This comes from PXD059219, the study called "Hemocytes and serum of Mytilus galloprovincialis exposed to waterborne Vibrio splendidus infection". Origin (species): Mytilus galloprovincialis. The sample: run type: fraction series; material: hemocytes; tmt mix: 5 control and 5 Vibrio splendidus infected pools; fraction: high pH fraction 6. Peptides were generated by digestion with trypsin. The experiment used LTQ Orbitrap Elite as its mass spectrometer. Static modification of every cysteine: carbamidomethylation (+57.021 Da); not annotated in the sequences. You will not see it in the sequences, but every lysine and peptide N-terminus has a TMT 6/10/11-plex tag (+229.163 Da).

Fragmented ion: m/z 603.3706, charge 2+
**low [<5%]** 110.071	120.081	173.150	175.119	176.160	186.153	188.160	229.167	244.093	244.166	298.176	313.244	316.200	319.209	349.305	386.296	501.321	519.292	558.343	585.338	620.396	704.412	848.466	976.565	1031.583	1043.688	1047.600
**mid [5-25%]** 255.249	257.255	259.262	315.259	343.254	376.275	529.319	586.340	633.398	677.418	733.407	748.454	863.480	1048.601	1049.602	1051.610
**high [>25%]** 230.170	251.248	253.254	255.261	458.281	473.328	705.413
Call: LDAGFPK [confident, 99%]
PTMs: only the fixed ones
Monoisotopic mass: 1204.7222 Da
Precursor error: +3.7 ppm
Share of listed intensity explained: 42%
Cleavages seen: 6 of 6
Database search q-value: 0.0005
Precursor neutral mass: 1204.727 Da
Order not fixed by the main ion series: none
Fragment ions: 120.081: immonium F | 230.170: whole tag | 244.093: int(DAG) | 315.259: a1 | 343.254: b1 | 376.275: y1 | 458.281: b2 | 473.328: y2 | 501.321: a3 | 529.319: b3 | 558.343: a4 | 586.340: b4 | 620.396: y3 | 677.418: y4 | 705.413: a5 | 733.407: b5 | 748.454: y5 | 863.480: y6